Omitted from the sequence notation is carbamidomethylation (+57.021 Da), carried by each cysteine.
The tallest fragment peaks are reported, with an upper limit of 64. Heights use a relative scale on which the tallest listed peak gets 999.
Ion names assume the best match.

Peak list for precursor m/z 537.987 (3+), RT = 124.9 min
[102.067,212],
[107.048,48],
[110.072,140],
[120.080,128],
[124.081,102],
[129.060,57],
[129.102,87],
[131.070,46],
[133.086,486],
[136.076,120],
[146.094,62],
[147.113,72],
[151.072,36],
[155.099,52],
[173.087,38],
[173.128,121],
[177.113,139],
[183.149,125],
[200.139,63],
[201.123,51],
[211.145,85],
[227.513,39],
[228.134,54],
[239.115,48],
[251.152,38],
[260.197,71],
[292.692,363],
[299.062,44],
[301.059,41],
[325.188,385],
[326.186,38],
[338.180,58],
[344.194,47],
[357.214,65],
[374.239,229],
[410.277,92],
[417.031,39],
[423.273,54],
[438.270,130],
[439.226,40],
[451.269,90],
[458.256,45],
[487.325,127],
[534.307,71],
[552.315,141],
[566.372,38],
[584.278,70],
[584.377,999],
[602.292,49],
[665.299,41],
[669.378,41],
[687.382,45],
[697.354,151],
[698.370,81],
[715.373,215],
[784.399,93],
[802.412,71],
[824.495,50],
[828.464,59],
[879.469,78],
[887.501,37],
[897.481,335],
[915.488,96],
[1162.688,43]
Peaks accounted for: 110.072 (imm. H); 129.102 (y1-H2O); 136.076 (imm. Y); 147.113 (y1); 173.128 (a2); 183.149 (internal IP-CO); 200.139 (internal IN-CO); 201.123 (b2); 211.145 (internal IP); 228.134 (internal IN); 239.115 (internal HT); 251.152 (internal LH); 260.197 (y2); 292.692 (y5²⁺); 325.188 (internal PIN); 338.180 (internal SLH); 357.214 (y3-NH3); 374.239 (y3); 423.273 (a4); 438.270 (internal IPIN); 451.269 (b4); 458.256 (b8²⁺); 487.325 (y4); 534.307 (b5-H2O); 552.315 (b5); 584.377 (y5); 687.382 (a6); 715.373 (b6); 828.464 (b7); 887.501 (a8); 897.481 (b8-H2O); 915.488 (b8)
Sequences that fit:
1. ISLHTYLSIPINLK: high, 99%
Chemical formula: C76H126N18O20
Matched intensity: 64%
Source protein: Mitochondrial 15S rRNA processing factor CCM1 (CCM1, P48237)
Protein positions: 644-657
Taxon: Saccharomyces cerevisiae
Precursor neutral mass: 1610.939 Da
Order not fixed by the main ion series: I1-S2, L3-H4

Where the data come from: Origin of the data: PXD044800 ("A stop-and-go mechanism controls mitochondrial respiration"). Biological source: Saccharomyces cerevisiae. The study asks how assembly of respiratory complex IV and ATP synthase (complex V) is coordinated in yeast mitochondria, identifying the protein Mra1 as a brake on complex IV assembly. Mitochondria from wild-type and knockout yeast were analysed by complexome profiling (blue-native gel slices) and by differential label-free proteomics of triplicate mitochondrial preparations. The sample: material: mitochondria. The protein sample was treated with trypsin for digestion. Mass spectrometer: Orbitrap Exploris 480.